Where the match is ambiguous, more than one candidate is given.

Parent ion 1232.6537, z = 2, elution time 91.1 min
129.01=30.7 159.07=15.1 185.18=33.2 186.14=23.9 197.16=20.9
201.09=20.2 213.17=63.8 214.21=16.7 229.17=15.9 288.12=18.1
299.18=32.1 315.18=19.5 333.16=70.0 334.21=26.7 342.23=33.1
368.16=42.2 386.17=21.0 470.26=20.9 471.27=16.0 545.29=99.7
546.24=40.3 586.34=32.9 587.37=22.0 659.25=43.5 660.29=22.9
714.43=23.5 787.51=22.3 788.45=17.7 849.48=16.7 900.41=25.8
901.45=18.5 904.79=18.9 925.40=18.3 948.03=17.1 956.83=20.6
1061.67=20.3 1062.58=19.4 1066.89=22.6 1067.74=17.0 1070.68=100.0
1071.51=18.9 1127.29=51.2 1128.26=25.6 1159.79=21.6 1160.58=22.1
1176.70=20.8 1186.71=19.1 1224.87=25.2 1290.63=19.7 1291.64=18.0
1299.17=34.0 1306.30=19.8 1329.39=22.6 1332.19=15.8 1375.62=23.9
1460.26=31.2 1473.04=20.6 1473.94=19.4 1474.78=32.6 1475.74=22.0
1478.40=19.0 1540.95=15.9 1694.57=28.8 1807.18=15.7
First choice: LVLPMIKEHIMQMLQNPDWK
Est. probability: 0.99
Modified residues: none | Calculated mass: 2463.2841 Da | Explained intensity: 34% | Bonds covered: 9 of 19 | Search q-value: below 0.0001 | Neutral mass: 2463.293 Da | Residues the ladder does not order: L1-V2, L3-H9, M11-M13, P17-D18
Identified fragments:
129.01=30.7[y(1)-H2O] 159.07=15.1[imm(W)] 185.18=33.2[a(2)] 186.14=23.9[?] 197.16=20.9[?]
201.09=20.2[?] 213.17=63.8[b(2)] 214.21=16.7[?] 229.17=15.9[?] 288.12=18.1[?]
299.18=32.1[?] 315.18=19.5[y(2)-H2O] 333.16=70.0[y(2)] 334.21=26.7[?] 342.23=33.1[?]
368.16=42.2[?] 386.17=21.0[?] 470.26=20.9[?] 471.27=16.0[?] 545.29=99.7[y(4)]
546.24=40.3[y(4) isotope] 586.34=32.9[?] 587.37=22.0[?] 659.25=43.5[y(5)] 660.29=22.9[y(5) isotope]
714.43=23.5[?] 787.51=22.3[y(6)] 788.45=17.7[?] 849.48=16.7[?] 900.41=25.8[y(7)]
901.45=18.5[y(7) isotope] 904.79=18.9[?] 925.40=18.3[?] 948.03=17.1[?] 956.83=20.6[?]
1061.67=20.3[b(9)] 1062.58=19.4[?] 1066.89=22.6[?] 1067.74=17.0[?] 1070.68=100.0[?]
1071.51=18.9[?] 1127.29=51.2[?] 1128.26=25.6[?] 1159.79=21.6[b(19)++] 1160.58=22.1[?]
1176.70=20.8[?] 1186.71=19.1[?] 1224.87=25.2[?] 1290.63=19.7[y(10)] 1291.64=18.0[y(10) isotope]
1299.17=34.0[?] 1306.30=19.8[?] 1329.39=22.6[?] 1332.19=15.8[?] 1375.62=23.9[?]
1460.26=31.2[?] 1473.04=20.6[?] 1473.94=19.4[?] 1474.78=32.6[?] 1475.74=22.0[?]
1478.40=19.0[?] 1540.95=15.9[?] 1694.57=28.8[?] 1807.18=15.7[?]

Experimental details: organism=Homo sapiens. Sample conditions: strain: HEK; material: cell lysate; extract: GFP-Trap immunoprecipitation, on-bead trypsin/LysC digest; time: 2 days after transfection. The peptides result from digestion with trypsin. The fragmentation method was HCD, and the measurements were made on Orbitrap Fusion. The fragment scans are low resolution (about ±0.5 m/z).